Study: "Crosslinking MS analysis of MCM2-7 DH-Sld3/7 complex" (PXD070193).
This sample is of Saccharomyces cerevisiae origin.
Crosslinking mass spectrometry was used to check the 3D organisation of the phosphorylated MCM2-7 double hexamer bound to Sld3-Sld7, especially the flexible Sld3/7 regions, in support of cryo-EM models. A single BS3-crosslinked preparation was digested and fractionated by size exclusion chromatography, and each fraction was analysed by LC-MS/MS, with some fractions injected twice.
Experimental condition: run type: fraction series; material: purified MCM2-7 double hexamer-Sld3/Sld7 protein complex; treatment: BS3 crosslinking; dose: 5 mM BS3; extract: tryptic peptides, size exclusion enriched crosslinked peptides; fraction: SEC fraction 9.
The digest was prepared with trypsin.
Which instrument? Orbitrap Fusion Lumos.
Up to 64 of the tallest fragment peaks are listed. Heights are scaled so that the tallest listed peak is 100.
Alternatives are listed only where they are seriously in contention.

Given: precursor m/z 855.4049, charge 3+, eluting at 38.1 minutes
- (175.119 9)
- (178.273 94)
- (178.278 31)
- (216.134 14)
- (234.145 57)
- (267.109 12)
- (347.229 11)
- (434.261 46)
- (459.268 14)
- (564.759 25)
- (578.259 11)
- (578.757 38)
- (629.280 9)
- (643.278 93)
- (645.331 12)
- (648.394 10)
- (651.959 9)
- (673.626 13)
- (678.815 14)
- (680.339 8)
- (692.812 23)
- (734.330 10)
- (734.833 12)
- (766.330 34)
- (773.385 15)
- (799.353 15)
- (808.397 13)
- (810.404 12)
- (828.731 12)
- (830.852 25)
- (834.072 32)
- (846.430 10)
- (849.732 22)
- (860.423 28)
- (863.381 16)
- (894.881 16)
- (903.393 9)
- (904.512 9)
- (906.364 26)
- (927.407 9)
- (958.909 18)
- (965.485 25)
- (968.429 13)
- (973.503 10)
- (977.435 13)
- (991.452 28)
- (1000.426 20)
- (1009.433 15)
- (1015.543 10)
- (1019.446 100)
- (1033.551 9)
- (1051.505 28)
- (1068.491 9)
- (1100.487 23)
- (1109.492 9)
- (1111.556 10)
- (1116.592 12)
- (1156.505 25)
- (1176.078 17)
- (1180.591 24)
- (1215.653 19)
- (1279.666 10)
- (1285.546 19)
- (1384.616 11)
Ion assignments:
234.145 → y2
347.229 → y3
434.261 → y4
648.394 → y6
904.512 → y8
1033.551 → y9
1180.591 → y10
1279.666 → y11
773.385 → y13 2+
906.364 → b8
1019.446 → b9
1156.505 → b10
578.757 → b10 2+
1285.546 → b11
643.278 → b11 2+
1384.616 → b12
692.812 → b12 2+
766.330 → b13 2+
830.852 → b14 2+
894.881 → b15 2+
958.909 → b16 2+
1009.433 → b17 2+
1109.492 → b19 2+
216.134 → y2-H2O
1015.543 → y9-H2O
1116.592 → y10-CH4SO
1215.653 → y11-CH4SO
1000.426 → b17-H2O 2+
1100.487 → b19-H2O 2+
991.452 → a9
834.072 → parent-CH4SO 3+
849.732 → parent-NH3 3+
267.109 → internal HE
Best hit: MDESDRTAIHEVM[+15.9949]EQQTISISK
Conf.: almost certain
Precursor mass error: +1.3 ppm
Backbone bonds with an ion: 13 of 21
Taxon: Saccharomyces cerevisiae
Precursor neutral mass: 2563.193 Da
Residues whose order the peaks leave open: M1-A8, S21-K22